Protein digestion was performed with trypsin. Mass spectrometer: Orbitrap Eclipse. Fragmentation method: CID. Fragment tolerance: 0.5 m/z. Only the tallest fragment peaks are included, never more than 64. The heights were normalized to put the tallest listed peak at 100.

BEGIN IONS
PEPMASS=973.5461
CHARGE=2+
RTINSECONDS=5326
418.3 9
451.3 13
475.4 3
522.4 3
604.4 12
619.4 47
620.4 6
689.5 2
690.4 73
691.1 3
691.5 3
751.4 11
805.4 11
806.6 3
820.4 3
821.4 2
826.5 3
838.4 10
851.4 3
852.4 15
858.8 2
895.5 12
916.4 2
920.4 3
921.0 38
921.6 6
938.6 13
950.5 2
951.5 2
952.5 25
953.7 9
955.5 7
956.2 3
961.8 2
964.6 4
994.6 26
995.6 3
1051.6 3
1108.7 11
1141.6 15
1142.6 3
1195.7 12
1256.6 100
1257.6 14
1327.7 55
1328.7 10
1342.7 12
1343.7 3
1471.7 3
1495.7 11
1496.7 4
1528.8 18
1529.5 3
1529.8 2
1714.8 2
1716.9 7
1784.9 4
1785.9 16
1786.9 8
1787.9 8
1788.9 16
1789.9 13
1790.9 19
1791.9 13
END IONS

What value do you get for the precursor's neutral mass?
Mass (neutral) 1945.078 Da, computed as (m/z − 1.00728) × 2.

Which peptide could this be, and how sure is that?
[TMTpro]-LGEFSGVFDAPAK[TMTpro] (confidence 99%)

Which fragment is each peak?
1256.6 = b_9, 690.4 = y_4, 1327.7 = b_10, 619.4 = y_3, 994.6 = b_7, 952.5 = y_6, 1528.8 = y_12, 1141.6 = b_8, 1257.6 = b_9 iso1, 451.3 = y_1, 1342.7 = y_10, 895.5 = b_6, 1195.7 = y_9, 604.4 = b_3, 1108.7 = y_8, 751.4 = b_4, 805.4 = y_5, 1495.7 = b_12, 838.4 = b_5, 1328.7 = b_10 iso1, 418.3 = b_1, 953.7 = y_6 iso1, 620.4 = y_3 iso1, 964.6 = precursor-H2O²⁺, 1496.7 = b_12 iso1, 1471.7 = y_11, 522.4 = y_2, 1051.6 = y_7, 475.4 = b_2, 806.6 = y_5 iso1, 1343.7 = y_10 iso1, 1142.6 = b_8 iso1, 995.6 = b_7 iso1, 820.4 = b_5-H2O

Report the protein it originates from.
Uncharacterized protein (KY5_6639c, A0A291QJF8), residues 62 to 74.

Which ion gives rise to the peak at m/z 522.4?
m/z 522.4 represents y_2, namely the last 2 residues (AK), charge 1+.